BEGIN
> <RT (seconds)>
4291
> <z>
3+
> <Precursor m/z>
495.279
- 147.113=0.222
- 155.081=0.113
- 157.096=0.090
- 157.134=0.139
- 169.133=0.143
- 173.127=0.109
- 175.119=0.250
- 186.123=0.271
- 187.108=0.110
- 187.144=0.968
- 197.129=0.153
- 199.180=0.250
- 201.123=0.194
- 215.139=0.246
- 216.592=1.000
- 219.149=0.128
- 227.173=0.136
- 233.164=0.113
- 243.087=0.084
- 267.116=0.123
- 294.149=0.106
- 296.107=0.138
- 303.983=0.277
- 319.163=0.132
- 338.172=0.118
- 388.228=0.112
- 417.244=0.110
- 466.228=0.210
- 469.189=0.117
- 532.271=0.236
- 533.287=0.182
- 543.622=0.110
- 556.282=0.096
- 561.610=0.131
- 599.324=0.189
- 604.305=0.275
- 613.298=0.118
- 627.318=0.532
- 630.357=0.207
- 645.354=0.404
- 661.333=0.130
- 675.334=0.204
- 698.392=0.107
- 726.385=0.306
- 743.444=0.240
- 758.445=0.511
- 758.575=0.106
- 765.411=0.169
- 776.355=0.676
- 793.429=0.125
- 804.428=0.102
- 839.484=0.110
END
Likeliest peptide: ARDVNAVLIDLER, 0.99
Chemical formula: C63H110N20O21
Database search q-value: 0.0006
Source protein: Double-stranded RNA-specific adenosine deaminase (ADAR, A0AAA9S255)
Taxon: Bos taurus
Neutral mass: 1482.815 Da
Order not fixed by the main ion series: A1-N5, L11-E12
What each peak is: 175.119 [y1] | 417.244 [y3] | 532.271 [y4] | 556.282 [b5] | 599.324 [a6] | 627.318 [b6] | 645.354 [y5] | 698.392 [a7] | 726.385 [b7] | 758.445 [y6]

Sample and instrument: The biological material was derived from Bos taurus. Conditions of this sample: material: testes parenchyma. For digestion, trypsin was used. Instrument: Q Exactive (fragmentation by HCD).